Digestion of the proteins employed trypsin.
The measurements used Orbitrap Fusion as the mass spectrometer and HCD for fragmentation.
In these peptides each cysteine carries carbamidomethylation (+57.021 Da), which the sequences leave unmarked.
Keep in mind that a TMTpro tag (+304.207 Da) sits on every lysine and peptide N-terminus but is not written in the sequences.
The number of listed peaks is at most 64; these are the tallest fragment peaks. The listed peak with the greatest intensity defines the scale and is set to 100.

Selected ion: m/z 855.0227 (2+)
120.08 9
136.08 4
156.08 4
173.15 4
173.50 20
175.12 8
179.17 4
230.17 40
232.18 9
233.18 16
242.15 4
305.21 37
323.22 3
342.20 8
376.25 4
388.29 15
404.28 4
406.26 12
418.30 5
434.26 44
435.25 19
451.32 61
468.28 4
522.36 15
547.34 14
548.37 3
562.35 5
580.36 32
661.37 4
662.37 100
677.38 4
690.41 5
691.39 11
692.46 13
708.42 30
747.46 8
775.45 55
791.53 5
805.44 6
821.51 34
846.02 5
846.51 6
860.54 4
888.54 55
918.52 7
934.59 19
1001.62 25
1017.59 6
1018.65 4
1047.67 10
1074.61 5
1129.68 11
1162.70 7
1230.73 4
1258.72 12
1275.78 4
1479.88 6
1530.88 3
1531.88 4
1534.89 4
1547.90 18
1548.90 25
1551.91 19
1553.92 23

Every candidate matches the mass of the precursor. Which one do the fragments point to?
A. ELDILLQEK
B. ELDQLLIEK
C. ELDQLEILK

The answer is A. Matched b and y ions by option: 16 for A, 10 for B and 8 for C.

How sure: high
Matched peaks:
mz,ion
662.37,b3
451.32,y1
888.54,b5
775.45,b4
434.26,b1
305.21,tag ion
821.51,y4
580.36,y2
708.42,y3
1001.62,b6
934.59,y5
547.34,b2
406.26,a1
1258.72,b8
1129.68,b7
691.39,y3-NH3
1047.67,y6
342.20,internal LDI
747.46,a4
1162.70,y7
846.51,p-NH3++
562.35,y2-H2O
690.41,y3-H2O
846.02,p-H2O++
1230.73,a8
242.15,internal LQ
860.54,a5
1275.78,y8